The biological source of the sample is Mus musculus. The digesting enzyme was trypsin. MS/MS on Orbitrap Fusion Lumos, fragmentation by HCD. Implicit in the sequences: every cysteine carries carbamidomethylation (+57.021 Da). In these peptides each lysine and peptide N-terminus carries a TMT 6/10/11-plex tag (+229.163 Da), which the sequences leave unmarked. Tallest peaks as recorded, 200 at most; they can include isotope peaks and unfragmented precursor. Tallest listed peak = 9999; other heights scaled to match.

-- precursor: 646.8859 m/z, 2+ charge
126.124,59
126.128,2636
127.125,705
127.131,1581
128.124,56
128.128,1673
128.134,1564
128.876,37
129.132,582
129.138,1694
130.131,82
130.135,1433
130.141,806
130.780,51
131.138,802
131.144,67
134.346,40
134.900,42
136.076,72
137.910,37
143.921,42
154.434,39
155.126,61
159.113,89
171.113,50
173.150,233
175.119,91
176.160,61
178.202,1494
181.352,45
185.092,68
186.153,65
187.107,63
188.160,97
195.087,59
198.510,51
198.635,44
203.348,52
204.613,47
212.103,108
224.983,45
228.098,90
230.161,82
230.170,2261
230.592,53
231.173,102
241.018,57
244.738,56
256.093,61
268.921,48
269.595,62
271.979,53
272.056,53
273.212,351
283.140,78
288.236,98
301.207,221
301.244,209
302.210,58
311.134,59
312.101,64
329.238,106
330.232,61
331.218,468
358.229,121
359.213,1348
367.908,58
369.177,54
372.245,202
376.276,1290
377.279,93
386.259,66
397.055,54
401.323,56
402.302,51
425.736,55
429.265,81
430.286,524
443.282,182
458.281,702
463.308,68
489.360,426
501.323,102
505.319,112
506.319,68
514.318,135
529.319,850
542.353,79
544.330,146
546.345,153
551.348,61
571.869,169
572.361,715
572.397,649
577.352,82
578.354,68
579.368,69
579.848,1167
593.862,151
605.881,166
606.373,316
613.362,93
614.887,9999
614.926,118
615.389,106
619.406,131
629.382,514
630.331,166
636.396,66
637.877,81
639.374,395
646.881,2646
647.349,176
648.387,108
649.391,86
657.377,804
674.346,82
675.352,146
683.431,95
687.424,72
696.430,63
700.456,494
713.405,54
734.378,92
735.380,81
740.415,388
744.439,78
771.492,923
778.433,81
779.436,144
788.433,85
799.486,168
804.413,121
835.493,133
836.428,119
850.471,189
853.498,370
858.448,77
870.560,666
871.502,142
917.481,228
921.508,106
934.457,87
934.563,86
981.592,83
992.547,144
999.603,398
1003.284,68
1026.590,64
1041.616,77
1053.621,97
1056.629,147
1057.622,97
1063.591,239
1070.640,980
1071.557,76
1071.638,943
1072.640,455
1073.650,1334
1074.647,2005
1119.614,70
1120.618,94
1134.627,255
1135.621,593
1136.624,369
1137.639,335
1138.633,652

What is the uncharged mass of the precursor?
1291.757 Da, where the mass equals 2 times (m/z − 1.00728).

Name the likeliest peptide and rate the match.
EVAQM[Oxidation]LK
Certainty: confident

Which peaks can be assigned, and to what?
{"126.124": "tag reporter", "126.128": "tag reporter", "127.125": "tag reporter", "127.131": "tag reporter", "128.124": "tag reporter", "128.128": "tag reporter", "128.134": "tag reporter", "129.132": "tag reporter", "129.138": "tag reporter", "130.131": "tag reporter", "130.135": "tag reporter", "130.141": "tag reporter", "131.138": "tag reporter", "131.144": "tag reporter", "230.170": "cleaved tag", "231.173": "cleaved tag isotope", "331.218": "a1", "359.213": "b1", "376.276": "y1", "377.279": "y1 isotope", "430.286": "a2", "458.281": "b2", "489.360": "y2", "501.323": "a3", "529.319": "b3", "572.397": "y3-CH4SO", "614.887": "precursor-CH4SO++", "615.389": "precursor-CH4SO++ isotope", "629.382": "a4", "636.396": "y3", "637.877": "precursor-H2O++", "657.377": "b4", "700.456": "y4-CH4SO", "740.415": "b5-CH4SO", "771.492": "y5-CH4SO", "804.413": "b5", "835.493": "y5", "853.498": "b6-CH4SO", "870.560": "y6-CH4SO", "934.563": "y6"}
Probably mixed in: AAAACLEK/2 at m/z 646.38, with b2 372.245, b3 443.282, y2 505.319, b4 514.318, b5 674.346, y4 778.433